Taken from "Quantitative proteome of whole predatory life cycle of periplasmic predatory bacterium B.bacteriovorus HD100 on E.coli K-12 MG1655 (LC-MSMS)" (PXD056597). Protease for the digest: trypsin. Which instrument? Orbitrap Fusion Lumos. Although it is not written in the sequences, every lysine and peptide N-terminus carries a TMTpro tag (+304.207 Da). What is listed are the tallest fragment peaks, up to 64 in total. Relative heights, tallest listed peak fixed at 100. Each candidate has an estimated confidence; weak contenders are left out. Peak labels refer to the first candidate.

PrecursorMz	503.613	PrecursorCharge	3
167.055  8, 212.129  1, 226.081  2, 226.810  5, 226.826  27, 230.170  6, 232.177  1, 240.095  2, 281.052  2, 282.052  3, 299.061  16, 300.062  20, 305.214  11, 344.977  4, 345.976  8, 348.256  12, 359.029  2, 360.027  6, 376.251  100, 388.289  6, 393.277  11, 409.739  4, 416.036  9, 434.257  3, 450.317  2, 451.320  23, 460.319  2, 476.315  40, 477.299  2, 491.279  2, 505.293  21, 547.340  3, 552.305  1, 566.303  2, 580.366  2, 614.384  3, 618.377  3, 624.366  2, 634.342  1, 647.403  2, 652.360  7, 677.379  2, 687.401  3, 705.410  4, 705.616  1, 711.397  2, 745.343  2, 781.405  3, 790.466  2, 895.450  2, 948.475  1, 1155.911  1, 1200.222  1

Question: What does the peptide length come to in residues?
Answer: Residues: 7.

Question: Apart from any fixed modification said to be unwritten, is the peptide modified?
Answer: No reportable modification.

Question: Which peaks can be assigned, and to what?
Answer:
mz,ion
451.320,y1
614.384,y2
376.251,b1
505.293,b2
652.360,b3
781.405,b4
895.450,b5
711.397,y3-NH3
348.256,a1
477.299,a2
624.366,a3
305.214,tag ion

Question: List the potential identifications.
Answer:
1. AEFENYK (98%)

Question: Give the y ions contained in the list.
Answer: y1 and y2.

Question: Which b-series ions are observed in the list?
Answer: b1, b2, b3, b4 and b5.

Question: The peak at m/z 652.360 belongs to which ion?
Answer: Peak m/z 652.360 -> b3: the first 3 residues (AEF), charge 1+.

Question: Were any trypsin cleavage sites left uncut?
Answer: Missed cleavages: none.